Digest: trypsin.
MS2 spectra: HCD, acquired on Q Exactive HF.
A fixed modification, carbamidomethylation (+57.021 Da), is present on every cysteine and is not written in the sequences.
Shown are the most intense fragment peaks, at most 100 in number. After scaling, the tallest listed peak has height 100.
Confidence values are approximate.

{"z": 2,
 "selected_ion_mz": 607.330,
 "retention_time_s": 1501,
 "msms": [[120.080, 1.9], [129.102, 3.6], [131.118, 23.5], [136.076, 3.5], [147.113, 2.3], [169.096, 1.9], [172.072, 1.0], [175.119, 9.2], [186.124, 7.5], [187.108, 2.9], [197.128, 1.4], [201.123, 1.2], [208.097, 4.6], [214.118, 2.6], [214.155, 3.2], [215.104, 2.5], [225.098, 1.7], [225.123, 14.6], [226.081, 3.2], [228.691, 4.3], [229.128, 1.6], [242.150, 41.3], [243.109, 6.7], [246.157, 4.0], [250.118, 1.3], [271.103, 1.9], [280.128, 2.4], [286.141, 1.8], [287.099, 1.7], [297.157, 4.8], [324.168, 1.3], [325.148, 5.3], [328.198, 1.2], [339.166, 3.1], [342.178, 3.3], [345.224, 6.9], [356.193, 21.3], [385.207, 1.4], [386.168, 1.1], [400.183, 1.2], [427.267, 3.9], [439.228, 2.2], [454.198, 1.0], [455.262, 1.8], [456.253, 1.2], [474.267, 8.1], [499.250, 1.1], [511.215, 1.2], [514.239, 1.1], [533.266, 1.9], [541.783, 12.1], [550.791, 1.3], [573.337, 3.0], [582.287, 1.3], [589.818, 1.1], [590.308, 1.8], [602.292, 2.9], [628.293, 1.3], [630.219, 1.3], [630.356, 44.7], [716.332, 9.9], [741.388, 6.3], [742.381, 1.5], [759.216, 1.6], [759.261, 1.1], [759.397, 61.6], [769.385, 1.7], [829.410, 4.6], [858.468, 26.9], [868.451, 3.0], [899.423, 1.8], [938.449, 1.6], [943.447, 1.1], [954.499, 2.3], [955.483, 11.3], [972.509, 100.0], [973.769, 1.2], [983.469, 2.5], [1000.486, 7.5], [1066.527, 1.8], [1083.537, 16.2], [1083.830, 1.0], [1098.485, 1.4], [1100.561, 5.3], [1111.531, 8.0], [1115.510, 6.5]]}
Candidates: {"IQNVEGVEVAR": "very high, 99%"}
Modified residues: none; Theoretical neutral mass: 1212.6463 Da; Explained intensity: 74%; Neutral mass: 1212.645 Da; Residues whose order the peaks leave open: none
Matched peaks: {"972.509": "y9", "759.397": "y7", "630.356": "y6", "242.150": "b2", "858.468": "y8", "356.193": "b3", "1083.537": "y10-NH3", "225.123": "b2-NH3", "541.783": "y10-H2O++", "955.483": "y9-NH3", "175.119": "y1", "474.267": "y4", "186.124": "NV-CO internal", "345.224": "y3", "243.109": "QN internal", "741.388": "y7-H2O", "1100.561": "y10", "246.157": "y2", "427.267": "a4", "342.178": "QNV internal", "214.155": "a2", "339.166": "b3-NH3", "573.337": "y5", "214.118": "NV internal", "954.499": "y9-H2O", "455.262": "b4", "286.141": "VEG internal", "229.128": "y2-NH3", "385.207": "VEGV internal", "550.791": "y10++", "400.183": "NVEG internal", "456.253": "y4-H2O", "328.198": "a3"}